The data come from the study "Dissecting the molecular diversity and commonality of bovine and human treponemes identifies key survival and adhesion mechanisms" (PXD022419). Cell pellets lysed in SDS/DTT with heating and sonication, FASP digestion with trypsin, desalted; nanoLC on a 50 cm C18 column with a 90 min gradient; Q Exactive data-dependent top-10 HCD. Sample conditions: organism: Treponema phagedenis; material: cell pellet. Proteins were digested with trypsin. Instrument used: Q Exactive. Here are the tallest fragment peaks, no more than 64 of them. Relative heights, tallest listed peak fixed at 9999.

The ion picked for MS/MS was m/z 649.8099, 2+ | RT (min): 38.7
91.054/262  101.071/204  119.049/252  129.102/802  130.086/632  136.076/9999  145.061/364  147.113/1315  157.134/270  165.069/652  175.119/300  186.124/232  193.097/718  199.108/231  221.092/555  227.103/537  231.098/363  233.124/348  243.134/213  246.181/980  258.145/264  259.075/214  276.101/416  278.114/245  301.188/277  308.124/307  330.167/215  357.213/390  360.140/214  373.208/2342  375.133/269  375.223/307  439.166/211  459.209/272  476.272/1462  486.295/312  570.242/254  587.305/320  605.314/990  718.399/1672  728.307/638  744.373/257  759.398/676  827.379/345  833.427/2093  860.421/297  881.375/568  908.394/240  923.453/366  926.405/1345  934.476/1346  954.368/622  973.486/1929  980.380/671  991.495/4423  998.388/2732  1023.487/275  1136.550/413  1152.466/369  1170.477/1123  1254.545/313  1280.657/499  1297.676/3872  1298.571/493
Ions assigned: y(1)-H2O 129.10, y(1)-NH3 130.09, Y immonium 136.08, b(2) 145.06, y(1) 147.11, int(GY-CO) 193.10, int(GY) 221.09, int(ET) 231.10, int(LE) 243.13, y(2) 246.18, int(GYG) 278.11, b(3) 308.12, int(TDL) 330.17, y(3)-H2O 357.21, int(ETE) 360.14, y(3) 375.22, int(TDLE) 459.21, y(4) 476.27, y(5)-H2O 587.31, y(5) 605.31, y(6) 718.40, y(7) 833.43, y(8) 934.48, y(9)-H2O 973.49, y(9) 991.50, y(10)-H2O 1136.55
Rank 1: SGYGTDLETEVK
ID confidence: 99%
Modified residues: none
Formula: C55H87N13O23
Theoretical neutral mass: 1297.6038 Da
Protein: Imidazolonepropionase (hutI, A0A0B7H2H9)
Location: 151-162
Neutral mass: 1297.605 Da
Residues the ladder does not order: S1-G2